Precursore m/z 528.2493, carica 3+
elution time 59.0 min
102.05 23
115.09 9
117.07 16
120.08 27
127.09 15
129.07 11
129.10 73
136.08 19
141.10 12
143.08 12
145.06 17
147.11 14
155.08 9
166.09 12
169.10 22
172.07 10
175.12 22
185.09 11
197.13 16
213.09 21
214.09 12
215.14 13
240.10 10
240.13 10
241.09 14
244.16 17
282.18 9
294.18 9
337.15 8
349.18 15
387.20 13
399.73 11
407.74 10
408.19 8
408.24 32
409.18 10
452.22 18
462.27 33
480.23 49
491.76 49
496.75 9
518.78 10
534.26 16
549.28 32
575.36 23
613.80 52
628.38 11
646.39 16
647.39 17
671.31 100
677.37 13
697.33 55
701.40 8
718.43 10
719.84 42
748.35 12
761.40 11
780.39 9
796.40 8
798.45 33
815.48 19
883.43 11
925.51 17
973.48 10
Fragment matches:
y1: 175.12
y4: 452.22
y8: 925.51
y9²⁺: 491.76
y10²⁺: 549.28
y11²⁺: 613.80
y12²⁺: 671.31
y13²⁺: 719.84
y13³⁺: 480.23
y14²⁺: 748.35
b2: 145.06
a2: 117.07
E immonium: 102.05
F immonium: 120.08
Y immonium: 136.08
Interpretation: SGPDEDGRFGIYGGR, probability 99%
Calculated mass: 1581.7172 Da | Error: +5.6 ppm | Bonds covered: 9 of 14 | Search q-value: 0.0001 | Neutral mass: 1581.726 Da

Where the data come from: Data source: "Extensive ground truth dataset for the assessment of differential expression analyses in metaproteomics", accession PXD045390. Protease used: trypsin. Instrument: Orbitrap Exploris 480 (fragmentation by HCD).